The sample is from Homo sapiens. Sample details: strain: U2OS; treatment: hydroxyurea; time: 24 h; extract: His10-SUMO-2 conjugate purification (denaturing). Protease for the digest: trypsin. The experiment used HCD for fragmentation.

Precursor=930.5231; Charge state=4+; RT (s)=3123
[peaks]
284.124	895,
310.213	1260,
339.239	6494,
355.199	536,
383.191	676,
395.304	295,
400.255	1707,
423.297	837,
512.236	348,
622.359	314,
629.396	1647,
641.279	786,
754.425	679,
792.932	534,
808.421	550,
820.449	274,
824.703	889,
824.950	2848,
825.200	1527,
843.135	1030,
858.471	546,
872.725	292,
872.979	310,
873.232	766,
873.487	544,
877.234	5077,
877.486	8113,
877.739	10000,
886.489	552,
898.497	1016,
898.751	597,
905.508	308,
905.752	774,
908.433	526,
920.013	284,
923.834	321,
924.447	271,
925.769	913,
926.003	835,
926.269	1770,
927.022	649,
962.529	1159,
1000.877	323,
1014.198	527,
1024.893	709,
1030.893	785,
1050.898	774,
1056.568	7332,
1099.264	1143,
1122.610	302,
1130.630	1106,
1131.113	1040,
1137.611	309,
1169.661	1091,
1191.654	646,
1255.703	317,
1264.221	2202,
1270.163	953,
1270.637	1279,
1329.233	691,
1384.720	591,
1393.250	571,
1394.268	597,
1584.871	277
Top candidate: VLPIKPADVEEPAVPQTPRVASIQGRPQDTKPGVK via the M+1 peak (weak, 60%)
Precursor neutral mass: 3718.063 Da (M+1 peak)
Interpreted peaks:
| m/z | ion |
|---|---|
| 284.124 | internal-PAD |
| 310.213 | b3+ |
| 339.239 | internal-PIK |
| 383.191 | internal-PADV |
| 395.304 | a4+ |
| 400.255 | y4+ |
| 423.297 | b4+ |
| 512.236 | internal-PADVE |
| 622.359 | internal-PIKPAD |
| 629.396 | y6+ |
| 641.279 | internal-PADVEE |
| 843.135 | y24+++ |
| 877.234 | y33++++ |
| 877.486 | y33++++ 13C |
| 877.739 | y33++++ 13C2 |
| 905.508 | y34++++ |
| 905.752 | y34++++ 13C |
| 925.769 | parent-H2O++++ |
| 1056.568 | y30+++ |
| 1099.264 | y31+++ |
| 1130.630 | y21++ |
| 1191.654 | b11+ |
| 1255.703 | y24-NH3++ |
| 1264.221 | y24++ |
| 1384.720 | y26-NH3++ |
| 1393.250 | y26++ |